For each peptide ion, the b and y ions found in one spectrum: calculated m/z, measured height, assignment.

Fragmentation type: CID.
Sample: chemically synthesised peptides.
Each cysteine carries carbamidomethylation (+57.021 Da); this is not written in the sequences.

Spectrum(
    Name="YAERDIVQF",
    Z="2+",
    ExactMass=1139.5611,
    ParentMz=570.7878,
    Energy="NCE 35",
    m_z=np.array([977.505, 975.489, 906.468, 847.431, 777.425, 748.362, 635.278, 621.324, 520.251, 506.297, 488.248, 424.219, 393.213, 389.216, 374.685, 364.150, 318.143, 294.145, 235.108, 166.086]),
    rel_int=np.array([1, 13, 2, 47, 2, 16, 2, 1, 4, 4, 100, 5, 6, 1, 2, 1, 1, 16, 4, 5]),
    ion=["y8", "b8", "y7", "b7", "y6", "b6", "b5", "y5", "b4", "y4", "b8^2", "b7^2", "y3", "y6^2", "b6^2", "b3", "b5^2", "y2", "b2", "y1"]
)

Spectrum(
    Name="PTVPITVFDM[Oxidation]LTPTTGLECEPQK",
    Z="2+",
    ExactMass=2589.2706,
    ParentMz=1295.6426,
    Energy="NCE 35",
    m_z=np.array([1981.925, 1929.988, 1882.856, 1800.945, 1735.788, 1687.861, 1630.840, 1620.761, 1529.792, 1473.725, 1428.744, 1360.641, 1331.692, 1259.594, 1247.116, 1230.644, 1162.541, 1117.560, 1098.532, 1061.493, 1041.990, 991.466, 970.524, 960.445, 941.932, 903.424, 868.398, 855.497, 810.884, 790.340, 737.366, 708.429, 680.824, 661.297, 609.361, 508.313, 501.267, 395.229, 372.224]),
    rel_int=np.array([4, 2, 17, 2, 10, 1, 2, 14, 1, 9, 1, 33, 8, 100, 1, 4, 2, 1, 1, 7, 1, 1, 7, 11, 1, 3, 1, 1, 1, 5, 1, 3, 1, 4, 1, 1, 1, 1, 2]),
    ion=["y17", "b18", "y16", "b17", "y15", "b16", "b15", "y14", "b14", "y13", "b13", "y12", "b12", "y11", "y22^2", "b11", "y10", "b10", "y19^2", "y9", "y18^2", "y17^2", "b9", "y8", "y16^2", "y7", "y15^2", "b8", "y14^2", "y6", "y13^2", "b7", "y12^2", "y5", "b6", "b5", "y4", "b4", "y3"]
)

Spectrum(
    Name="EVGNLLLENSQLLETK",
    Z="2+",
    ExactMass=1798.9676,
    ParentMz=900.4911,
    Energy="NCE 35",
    m_z=np.array([1653.869, 1571.864, 1552.822, 1514.842, 1423.779, 1400.800, 1310.695, 1287.715, 1197.611, 1174.631, 1069.552, 1061.547, 982.520, 932.505, 868.477, 835.970, 818.462, 786.436, 757.925, 739.435, 731.430, 700.903, 644.361, 626.351, 603.371, 587.819, 513.267, 490.287, 400.183, 377.203, 286.140]),
    rel_int=np.array([2, 3, 14, 1, 17, 9, 9, 54, 7, 100, 3, 81, 3, 46, 8, 1, 17, 5, 1, 8, 10, 2, 1, 12, 17, 1, 8, 18, 1, 16, 1]),
    ion=["b15", "y14", "b14", "y13", "b13", "y12", "b12", "y11", "b11", "y10", "b10", "y9", "b9", "y8", "b8", "y15^2", "y7", "y14^2", "y13^2", "b7", "y6", "y12^2", "y11^2", "b6", "y5", "y10^2", "b5", "y4", "b4", "y3", "b3"]
)